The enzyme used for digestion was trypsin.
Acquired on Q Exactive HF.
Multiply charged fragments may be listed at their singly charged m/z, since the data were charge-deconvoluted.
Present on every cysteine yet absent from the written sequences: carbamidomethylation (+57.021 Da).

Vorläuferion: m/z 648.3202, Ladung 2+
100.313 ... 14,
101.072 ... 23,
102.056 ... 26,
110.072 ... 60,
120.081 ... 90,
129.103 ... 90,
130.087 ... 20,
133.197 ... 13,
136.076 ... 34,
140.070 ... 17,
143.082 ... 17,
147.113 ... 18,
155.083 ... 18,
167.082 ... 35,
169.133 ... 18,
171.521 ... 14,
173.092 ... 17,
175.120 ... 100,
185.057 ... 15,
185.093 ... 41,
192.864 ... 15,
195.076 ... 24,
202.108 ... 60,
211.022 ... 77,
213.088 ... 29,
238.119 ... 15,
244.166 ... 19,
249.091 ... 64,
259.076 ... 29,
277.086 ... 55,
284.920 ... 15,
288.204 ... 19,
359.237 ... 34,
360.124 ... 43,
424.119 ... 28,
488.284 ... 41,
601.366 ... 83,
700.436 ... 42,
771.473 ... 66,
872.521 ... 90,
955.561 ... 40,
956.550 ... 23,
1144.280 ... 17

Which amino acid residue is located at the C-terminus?
R, that is, arginine.

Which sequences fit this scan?
M(+15.99)EM(+15.99)TAVIEALR
Confidence: near certain

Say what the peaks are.
175.120 (y1), 288.204 (y2), 359.237 (y3), 488.284 (y4), 601.366 (y5), 700.436 (y6), 771.473 (y7), 872.521 (y8), 277.086 (b2), 424.119 (b3), 955.561 (y9-CH4SO), 213.088 (b2-CH4SO), 259.076 (b2-H2O), 360.124 (b3-CH4SO), 249.091 (a2), 155.083 (internal-TA-H2O), 173.092 (internal-TA), 102.056 (E immonium)

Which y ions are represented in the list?
y1, y2, y3, y4, y5, y6, y7 and y8.

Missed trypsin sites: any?
Zero missed sites.

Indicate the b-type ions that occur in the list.
b2 and b3.

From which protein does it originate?
Ribonuclease H (rnhA, Q0K8W6), residues 46 to 56.